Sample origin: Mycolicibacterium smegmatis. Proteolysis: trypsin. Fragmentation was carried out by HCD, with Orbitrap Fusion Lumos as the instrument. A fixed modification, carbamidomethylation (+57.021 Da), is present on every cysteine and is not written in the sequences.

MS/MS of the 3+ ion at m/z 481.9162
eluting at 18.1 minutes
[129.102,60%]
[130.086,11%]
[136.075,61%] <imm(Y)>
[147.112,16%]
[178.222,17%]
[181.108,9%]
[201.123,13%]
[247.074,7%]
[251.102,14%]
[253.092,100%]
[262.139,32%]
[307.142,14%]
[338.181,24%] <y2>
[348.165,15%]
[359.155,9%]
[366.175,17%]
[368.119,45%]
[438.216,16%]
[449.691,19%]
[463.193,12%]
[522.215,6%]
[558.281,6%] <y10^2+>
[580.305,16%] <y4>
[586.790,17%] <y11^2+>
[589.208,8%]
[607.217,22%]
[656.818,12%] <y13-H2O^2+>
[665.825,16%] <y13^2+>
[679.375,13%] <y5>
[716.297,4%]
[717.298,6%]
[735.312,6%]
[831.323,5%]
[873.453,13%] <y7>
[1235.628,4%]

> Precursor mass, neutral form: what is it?
A neutral mass of 1442.727 Da follows from (m/z − 1.00728) × 3.

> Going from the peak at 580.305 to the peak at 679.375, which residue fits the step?
Gap: 99.070 | Match: valine (V) | Residue mass: 99.068

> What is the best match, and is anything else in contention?
IGTGGGQGHVIEYR, secure